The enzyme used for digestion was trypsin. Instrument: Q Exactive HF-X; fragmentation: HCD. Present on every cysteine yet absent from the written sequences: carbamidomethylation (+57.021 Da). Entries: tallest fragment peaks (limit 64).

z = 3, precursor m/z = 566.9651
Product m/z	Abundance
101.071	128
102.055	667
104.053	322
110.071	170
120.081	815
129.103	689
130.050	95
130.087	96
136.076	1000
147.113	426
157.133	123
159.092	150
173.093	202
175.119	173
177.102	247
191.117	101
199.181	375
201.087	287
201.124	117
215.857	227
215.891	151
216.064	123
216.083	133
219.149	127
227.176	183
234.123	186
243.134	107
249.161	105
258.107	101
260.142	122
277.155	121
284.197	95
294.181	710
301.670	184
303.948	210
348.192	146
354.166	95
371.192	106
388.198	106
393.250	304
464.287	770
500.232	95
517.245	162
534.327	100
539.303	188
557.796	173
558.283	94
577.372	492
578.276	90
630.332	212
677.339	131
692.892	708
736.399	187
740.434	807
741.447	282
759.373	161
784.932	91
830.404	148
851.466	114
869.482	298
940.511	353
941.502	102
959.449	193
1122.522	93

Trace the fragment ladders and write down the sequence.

For precursor m/z 566.9651 and charge 3+: neutral mass 1697.873 Da.

y ladder, starting at 19.018 for water plus a proton, read from the C-terminus:
y1 147.113: +128.095 = K
y2 294.181: +147.068 = F
y3 393.250: +99.069 = V
y4 464.287: +71.037 = A
y5 577.372: +113.085 = L/I
y6 740.434: +163.062 = Y
y7 869.482: +129.048 = E
y8 940.511: +71.029 = A
MH+ exceeds the last y ion by 758.37, corresponding to residues left unassigned

b series, read from the N-terminus, starting from a proton (1.007):
b2 260.142: +259.135 = a gap consistent with K + M
b3 388.198: +128.056 = Q
b4 517.245: +129.047 = E
b5 630.332: +113.087 = L/I
b6 759.373: +129.041 = E
b7 830.404: +71.031 = A
b8 959.449: +129.045 = E
b9 1122.522: +163.073 = Y

The steps fix [gap 259.135]QELEAEYLAVFK, where a mass stands for residues that they leave open. Leu and Ile weigh the same, so both are written L.

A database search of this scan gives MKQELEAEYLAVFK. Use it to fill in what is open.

MK weighs 259.135, for the gap of 259.135.
Whole peptide: calculated 1697.870 Da, measured 1697.873.

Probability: 0.99
Fragment annotation: 101.071: immonium Q; 102.055: immonium E; 104.053: immonium M; 120.081: immonium F; 129.103: y1-H2O; 130.087: y1-NH3; 136.076: immonium Y; 147.113: y1; 173.093: internal-EA-CO; 201.087: internal-EA; 243.134: internal-EL; 258.107: internal-QE; 260.142: b2; 277.155: y2-NH3; 284.197: internal-LAV; 294.181: y2; 348.192: internal-YLA; 371.192: internal-QEL; 388.198: b3; 393.250: y3; 464.287: y4; 500.232: internal-QELE; 517.245: b4; 577.372: y5; 630.332: b5; 740.434: y6; 759.373: b6; 830.404: b7; 851.466: y7-H2O; 869.482: y7; 940.511: y8; 959.449: b8; 1122.522: b9